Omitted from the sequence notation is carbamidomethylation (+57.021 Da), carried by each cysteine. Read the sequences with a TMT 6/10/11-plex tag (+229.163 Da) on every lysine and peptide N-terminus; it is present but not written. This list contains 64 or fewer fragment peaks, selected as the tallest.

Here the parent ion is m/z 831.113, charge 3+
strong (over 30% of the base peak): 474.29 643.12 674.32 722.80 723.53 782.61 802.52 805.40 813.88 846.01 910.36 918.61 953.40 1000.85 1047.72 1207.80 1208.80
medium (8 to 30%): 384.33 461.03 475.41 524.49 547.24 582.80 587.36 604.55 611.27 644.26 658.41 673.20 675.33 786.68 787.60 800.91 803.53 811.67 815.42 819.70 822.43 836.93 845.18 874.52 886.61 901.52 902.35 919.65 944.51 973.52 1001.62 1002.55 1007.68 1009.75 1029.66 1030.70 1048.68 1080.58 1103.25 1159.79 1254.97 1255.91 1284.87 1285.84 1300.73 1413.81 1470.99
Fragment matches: y_3 +WLR 474.29; y_4 +L 587.36; y_5 +S 674.32; y_6 +Q 802.52; y_7 +V 901.52; y_8 +Q 1029.66; y_11 +PSA 1284.87; y_11^2 643.12; y_12^2 +C 722.80; b_4 658.41; b_5 +F 805.40; b_6 +I 918.61; b_7 +E 1047.72; b_8 +C 1207.80; b_15^2 953.40; b_16^2 +L 1009.75; b_16-18^2 1000.85; y_13^2 or b_5-18 787.60; y_3 M+1 475.41; y_5 M+1 675.33; y_6 M+1 803.53; b_6 M+1 919.65; y_8 M+1 1030.70; b_7 M+1 1048.68; y_11 M+1 1285.84
Ranked matches:
1. LVDTFIECPSAQVQSLWLR: 99%
Molecular formula: C110[13C]4H180N27[15N]O32S; Calculated monoisotopic mass: 2490.3144 Da; Intensity explained: 50%; From protein: Uncharacterized protein (PAPYR_3847, A0ABQ8UNV4); Location: 835-853; Protein's organism: Paratrimastix pyriformis; Precursor neutral mass: 2490.317 Da; Residues the ladder does not order: L1-T4, P9-A11, W17-R19

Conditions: The origin of the sample is Paratrimastix pyriformis. For digestion, trypsin was used. The spectra come from Orbitrap Fusion, and fragmentation was by CID. MS2 resolution: low (0.5 m/z tolerance).